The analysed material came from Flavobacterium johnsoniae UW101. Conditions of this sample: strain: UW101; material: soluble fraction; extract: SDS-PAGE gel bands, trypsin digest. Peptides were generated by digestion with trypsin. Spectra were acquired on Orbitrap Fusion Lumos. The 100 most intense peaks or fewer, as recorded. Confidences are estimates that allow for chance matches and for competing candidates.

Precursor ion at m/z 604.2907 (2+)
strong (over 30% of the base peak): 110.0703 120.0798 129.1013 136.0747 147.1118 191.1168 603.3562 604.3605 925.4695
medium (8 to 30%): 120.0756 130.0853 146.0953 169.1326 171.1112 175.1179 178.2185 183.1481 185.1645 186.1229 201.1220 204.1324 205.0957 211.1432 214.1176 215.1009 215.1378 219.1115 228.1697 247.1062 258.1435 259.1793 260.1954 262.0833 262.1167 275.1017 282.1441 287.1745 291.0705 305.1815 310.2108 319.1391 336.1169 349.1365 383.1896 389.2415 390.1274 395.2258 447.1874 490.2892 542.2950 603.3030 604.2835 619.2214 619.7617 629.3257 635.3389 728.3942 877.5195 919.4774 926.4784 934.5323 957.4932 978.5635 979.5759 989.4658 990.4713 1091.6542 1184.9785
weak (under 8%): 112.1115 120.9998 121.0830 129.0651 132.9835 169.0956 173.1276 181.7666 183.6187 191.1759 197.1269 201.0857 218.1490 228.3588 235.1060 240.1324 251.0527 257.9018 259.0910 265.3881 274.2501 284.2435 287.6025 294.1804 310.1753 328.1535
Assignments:
  129.1013 y1-H2O
  120.0798 immonium F
  191.1168 a2
  925.4695 y9-CH4SO
  147.1118 y1
  989.4658 y9
  629.3257 y5
  728.3942 y6
  219.1115 b2
  262.1167 int. FGG
  990.4713 y9 iso1
  130.0853 y1-NH3
  395.2258 y3
  926.4784 y9-CH4SO iso1
  542.2950 y4
  262.0833 int. GGM(ox)
  294.1804 y2
  121.0830 immonium F iso1
Best match: AFGGM(ox)VSFTFK
How sure: confident, 99%
PTMs: oxidation on M5
Monoisotopic mass: 1206.5743 Da
Protein: Cystathionine gamma-lyase (Fjoh_0710, A5FM18)
Protein positions: 293-303